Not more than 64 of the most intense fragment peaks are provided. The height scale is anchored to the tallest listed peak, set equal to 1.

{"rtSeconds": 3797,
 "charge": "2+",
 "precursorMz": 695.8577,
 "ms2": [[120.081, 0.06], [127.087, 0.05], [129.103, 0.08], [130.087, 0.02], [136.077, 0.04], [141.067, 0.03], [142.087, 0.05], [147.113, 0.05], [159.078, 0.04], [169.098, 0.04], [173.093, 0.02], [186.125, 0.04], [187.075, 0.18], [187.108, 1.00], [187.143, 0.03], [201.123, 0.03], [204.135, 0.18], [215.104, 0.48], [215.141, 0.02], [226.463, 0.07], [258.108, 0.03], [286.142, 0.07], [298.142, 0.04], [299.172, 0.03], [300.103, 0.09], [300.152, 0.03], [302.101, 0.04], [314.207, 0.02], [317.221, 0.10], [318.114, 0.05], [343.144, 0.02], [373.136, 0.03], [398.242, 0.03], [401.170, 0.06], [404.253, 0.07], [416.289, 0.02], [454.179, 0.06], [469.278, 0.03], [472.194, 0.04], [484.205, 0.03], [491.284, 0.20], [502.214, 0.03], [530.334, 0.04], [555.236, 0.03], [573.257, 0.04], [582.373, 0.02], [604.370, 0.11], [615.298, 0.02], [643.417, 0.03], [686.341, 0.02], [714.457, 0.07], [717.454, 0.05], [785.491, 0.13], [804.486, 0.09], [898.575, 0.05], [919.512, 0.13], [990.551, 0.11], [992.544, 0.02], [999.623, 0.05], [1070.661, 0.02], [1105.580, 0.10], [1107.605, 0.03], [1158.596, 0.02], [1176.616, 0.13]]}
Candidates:
- DVADADSLISSLGK, 99%
Modifications: none
Chemical formula: C58H99N15O24
Monoisotopic mass: 1389.6987 Da
Precursor error: +1.5 ppm
Cleavages seen: 12 of 13
Order taken from the database: D1-V2
Assignments: a2 at 187.108, b2 at 215.104, y5 at 491.284, y2 at 204.135, y12 at 1176.616, y9 at 919.512, y6 at 604.370, y10 at 990.551, y3 at 317.221, y11 at 1105.580, y8 at 804.486, y1-H2O at 129.103, b3 at 286.142, y4 at 404.253, b4 at 401.170, y7 at 717.454, y1 at 147.113, y2-H2O at 186.125, DAD internal at 302.101, SL internal at 201.123, ADAD internal at 373.136, ADA internal at 258.108, SLI internal at 314.207, y1-NH3 at 130.087, y12-H2O at 1158.596
Further peaks fit a co-eluting peptide: EGMATLAALNVLGK/2 at m/z 694.38, with b3 at 318.114, y4 at 416.289, y5 at 530.334, y6 at 643.417, y7 at 714.457, y8 at 785.491, y9 at 898.575, y10 at 999.623, y11 at 1070.661

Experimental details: Proteins were digested with trypsin. The fragmentation method was HCD.